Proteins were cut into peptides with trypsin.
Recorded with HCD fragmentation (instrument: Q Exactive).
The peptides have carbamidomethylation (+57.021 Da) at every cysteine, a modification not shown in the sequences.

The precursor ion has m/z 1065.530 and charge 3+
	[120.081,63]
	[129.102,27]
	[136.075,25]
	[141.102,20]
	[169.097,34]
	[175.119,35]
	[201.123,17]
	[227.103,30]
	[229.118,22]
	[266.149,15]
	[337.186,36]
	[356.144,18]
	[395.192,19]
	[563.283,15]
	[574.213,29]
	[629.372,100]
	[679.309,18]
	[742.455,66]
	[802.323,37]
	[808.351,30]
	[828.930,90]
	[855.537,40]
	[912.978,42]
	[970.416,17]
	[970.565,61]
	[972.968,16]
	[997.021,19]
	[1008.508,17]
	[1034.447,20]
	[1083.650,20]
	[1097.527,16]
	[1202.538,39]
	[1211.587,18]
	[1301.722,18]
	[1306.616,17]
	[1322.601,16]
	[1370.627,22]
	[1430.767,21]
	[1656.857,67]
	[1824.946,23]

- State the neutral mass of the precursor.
  The calculation (m/z − 1.00728) × 3 returns 3193.568 Da.

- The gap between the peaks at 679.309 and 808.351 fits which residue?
  Peak-to-peak difference 129.042; matches glutamate (E), residue mass 129.043.

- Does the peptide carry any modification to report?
  Yes, the peptide bears oxidation on M6 and dioxidation on W19.

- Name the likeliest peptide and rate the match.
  {"EFLAAM(ox)EPEPAPAPAPEEW(diox)LDILGNGLLR": "90%"}

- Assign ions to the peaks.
  175.119 -> y1, 629.372 -> y6, 742.455 -> y7, 855.537 -> y8, 970.565 -> y9, 1083.650 -> y10, 1301.722 -> y11, 1430.767 -> y12, 1656.857 -> y14, 828.930 -> y14^2, 1824.946 -> y16, 912.978 -> y16^2, 997.021 -> y18^2, 679.309 -> b6, 808.351 -> b7, 1034.447 -> b9, 1202.538 -> b11, 1370.627 -> b13, 141.102 -> int(PA-CO), 169.097 -> int(PA), 201.123 -> int(LD-CO), 227.103 -> int(EP), 229.118 -> int(LD), 266.149 -> int(PAP), 337.186 -> int(PAPA), 356.144 -> int(EPE), 395.192 -> int(PEPA), 563.283 -> int(PEPAPA), 574.213 -> int(PEEW(diox)), 802.323 -> int(PEEW(diox)LD), 120.081 -> imm. F

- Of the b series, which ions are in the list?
  b6, b7, b9, b11 and b13.